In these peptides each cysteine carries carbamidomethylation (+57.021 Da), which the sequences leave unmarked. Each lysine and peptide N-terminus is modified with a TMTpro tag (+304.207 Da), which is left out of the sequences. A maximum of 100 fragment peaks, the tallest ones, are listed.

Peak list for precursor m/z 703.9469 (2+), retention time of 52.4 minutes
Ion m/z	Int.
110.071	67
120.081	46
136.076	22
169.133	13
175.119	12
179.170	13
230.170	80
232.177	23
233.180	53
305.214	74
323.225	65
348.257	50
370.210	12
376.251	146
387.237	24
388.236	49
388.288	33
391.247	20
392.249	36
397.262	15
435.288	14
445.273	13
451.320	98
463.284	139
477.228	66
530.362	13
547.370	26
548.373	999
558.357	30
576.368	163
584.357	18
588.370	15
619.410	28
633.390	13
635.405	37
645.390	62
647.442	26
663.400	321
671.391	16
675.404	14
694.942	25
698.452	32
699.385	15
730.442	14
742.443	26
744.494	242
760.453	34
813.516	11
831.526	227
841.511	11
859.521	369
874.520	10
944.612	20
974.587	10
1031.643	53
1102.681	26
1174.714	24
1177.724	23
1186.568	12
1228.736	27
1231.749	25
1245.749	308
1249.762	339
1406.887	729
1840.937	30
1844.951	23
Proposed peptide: ASLSPVPK
Chance of being right: 99%
Close rivals: nothing close
Theoretical neutral mass: 1405.8790 Da; Source protein: Glutamate receptor-interacting protein 1 (Grip1, P97879); Order not shown by the fragments: none
Labelled peaks: 305.214 cleaved tag | 348.257 a1 | 376.251 b1 | 435.288 a2 | 445.273 b2-H2O | 451.320 y1 | 463.284 b2 | 530.362 y2-H2O | 548.373 y2 | 558.357 b3-H2O | 576.368 b3 | 635.405 a4 | 645.390 b4-H2O | 647.442 y3 | 663.400 b4 | 694.942 prec-H2O++ | 742.443 b5-H2O | 744.494 y4 | 760.453 b5 | 813.516 y5-H2O | 831.526 y5 | 841.511 b6-H2O | 859.521 b6 | 944.612 y6 | 1031.643 y7 | 1406.887 prec

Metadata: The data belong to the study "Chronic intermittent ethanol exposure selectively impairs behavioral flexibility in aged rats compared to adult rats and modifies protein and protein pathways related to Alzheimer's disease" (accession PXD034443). This one is from Rattus norvegicus. For digestion, trypsin was used. The instrument used was Q Exactive HF.